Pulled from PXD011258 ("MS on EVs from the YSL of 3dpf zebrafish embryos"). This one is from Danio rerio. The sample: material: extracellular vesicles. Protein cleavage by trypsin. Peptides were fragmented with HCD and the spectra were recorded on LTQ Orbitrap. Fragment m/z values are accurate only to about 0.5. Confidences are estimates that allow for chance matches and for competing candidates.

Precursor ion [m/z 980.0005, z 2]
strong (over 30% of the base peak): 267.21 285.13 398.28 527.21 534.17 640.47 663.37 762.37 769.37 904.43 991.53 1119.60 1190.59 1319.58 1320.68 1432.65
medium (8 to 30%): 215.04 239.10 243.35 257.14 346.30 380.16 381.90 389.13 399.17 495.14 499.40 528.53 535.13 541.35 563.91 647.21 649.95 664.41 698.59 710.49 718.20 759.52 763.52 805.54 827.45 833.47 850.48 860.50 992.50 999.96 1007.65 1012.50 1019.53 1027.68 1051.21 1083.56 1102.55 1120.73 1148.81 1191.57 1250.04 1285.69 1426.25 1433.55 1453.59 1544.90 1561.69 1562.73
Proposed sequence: (ac)-ELLELEAQSAAVESTGAAK
Confidence: probable, 85%
Chemical formula: C83H139N21O33
Mass error: +1.0 ppm
Explained intensity: 67%
Species: Danio rerio
Neutral mass: 1957.986 Da
Residues the ladder does not order: E1-L2, S14-T15, G16-K19
Explained peaks:
a2 257.14
b2-H2O 267.21
b2 285.13
y4 346.30
b3-H2O 380.16
b3 398.28
b3 13C 399.17
b4 527.21
y6 534.17
y6 13C 535.13
b5 640.47
y7 663.37
y7 13C 664.41
y8 762.37
y8 13C 763.52
b6 769.37
y9 833.47
y10 904.43
y11 991.53
y11 13C 992.50
y12-NH3 1102.55
y12 1119.60
y12 13C 1120.73
y13 1190.59
y13 13C 1191.57
y14 1319.58
y14 13C 1320.68
y15 1432.65
y15 13C 1433.55
y16 1561.69
y16 13C 1562.73